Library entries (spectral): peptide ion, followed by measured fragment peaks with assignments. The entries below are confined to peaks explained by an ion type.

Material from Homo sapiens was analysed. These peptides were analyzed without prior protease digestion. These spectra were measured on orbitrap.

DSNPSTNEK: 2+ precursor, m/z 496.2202
70.066 6 imm P
74.061 5 imm T
84.082 4 imm K-NH3
87.056 43 imm N
88.040 22 a1
129.102 6 y1-H2O
147.113 3 y1
175.071 10 a2
184.072 3 int SN-H2O
185.056 6 b2-H2O
202.082 2 int SN
203.066 9 b2
299.100 4 b3-H2O
390.198 4 y3
491.253 8 y4
578.279 12 y5
657.323 6 y6-H2O
675.332 100 y6
789.371 6 y7
Estimated probability: 0.99

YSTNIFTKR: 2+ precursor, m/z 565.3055
86.097 25 imm L/I
136.076 95 imm Y
175.119 46 y1
223.108 26 a2
233.092 9 b2-H2O
251.103 18 b2
334.140 10 b3-H2O
404.264 13 y3
551.331 69 y4
664.414 25 y5
778.460 45 y6
861.493 26 y7-H2O
879.506 100 y7
966.542 88 y8
Estimated probability: 0.99

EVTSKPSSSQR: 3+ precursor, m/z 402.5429
84.044 5 imm E-H2O
84.082 8 imm K-NH3
102.056 5 a1
175.120 6 y1
185.092 4 int PS
198.124 3 int SK-H2O
201.124 14 a2
211.109 5 b2-H2O
216.135 12 int SK
312.156 3 b3-H2O
313.187 3 int SKP
390.209 7 y3
395.216 13 y7^2+
438.731 5 y8^2+
477.242 6 y4
564.273 9 y5
643.314 4 y6-H2O
661.327 100 y6
771.413 2 y7-H2O
977.503 17 y9
Estimated probability: 0.99

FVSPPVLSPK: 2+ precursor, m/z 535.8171
84.082 5 imm K-NH3
86.097 27 imm L/I
120.081 77 imm F
129.103 5 y1-H2O
157.098 16 int SP-CO
185.092 13 int SP
187.109 5 int VS
197.129 5 int PV
219.150 100 a2
244.166 8 y2
247.145 33 b2
294.183 6 int PPV
331.198 12 y3
334.177 5 b3
381.213 5 int VSPP
444.280 8 y4
494.299 13 int PPVLS
640.404 54 y6
737.457 81 y7
806.477 12 y8-H2O
824.486 96 y8
Estimated probability: 0.99